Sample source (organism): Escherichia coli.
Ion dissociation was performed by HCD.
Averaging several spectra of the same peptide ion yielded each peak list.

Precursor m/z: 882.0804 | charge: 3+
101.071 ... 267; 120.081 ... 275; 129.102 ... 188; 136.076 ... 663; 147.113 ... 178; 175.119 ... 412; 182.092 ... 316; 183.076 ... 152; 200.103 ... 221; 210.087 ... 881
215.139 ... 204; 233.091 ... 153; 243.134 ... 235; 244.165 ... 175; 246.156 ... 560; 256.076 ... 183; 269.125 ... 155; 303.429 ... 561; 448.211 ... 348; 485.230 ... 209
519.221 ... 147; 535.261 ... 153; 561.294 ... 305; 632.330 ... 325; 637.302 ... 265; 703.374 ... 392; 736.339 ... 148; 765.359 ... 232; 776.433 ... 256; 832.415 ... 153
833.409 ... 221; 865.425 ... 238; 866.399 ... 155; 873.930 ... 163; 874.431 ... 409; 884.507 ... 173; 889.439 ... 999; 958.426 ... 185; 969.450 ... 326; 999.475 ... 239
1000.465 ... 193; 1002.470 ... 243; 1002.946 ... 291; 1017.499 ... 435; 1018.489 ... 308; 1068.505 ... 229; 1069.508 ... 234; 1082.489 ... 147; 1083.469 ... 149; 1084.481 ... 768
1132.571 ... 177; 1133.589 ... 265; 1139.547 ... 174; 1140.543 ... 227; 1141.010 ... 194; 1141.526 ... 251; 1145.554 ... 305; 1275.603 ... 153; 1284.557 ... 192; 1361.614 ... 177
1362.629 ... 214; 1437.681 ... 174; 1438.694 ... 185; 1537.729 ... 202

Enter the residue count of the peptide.
25 residues in total.

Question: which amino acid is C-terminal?
Arginine, i.e. R.

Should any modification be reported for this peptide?
Yes. Modification list: cyclised carbamidomethylation on C1.

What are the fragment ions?
y1 +R = 175.119, y2 +A = 246.156, y4 +SD = 448.211, y5 +L = 561.294, y6 +A = 632.330, y7 +A = 703.374, y8 +E = 832.415, y9 +G = 889.439, y10 +Q = 1017.499, y11 +Q = 1145.554, y13 +SE = 1361.614, b10 = 1084.481, y10-H2O = 999.475, y10-NH3 = 1000.465, y14-H2O++ = 736.339, imm. Q = 101.071, y10 M+1 = 1018.489, y13 M+1 = 1362.629

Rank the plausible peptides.
C[+39.9949]QNSKLEAAVAQSEQQGEAALSDAR 99%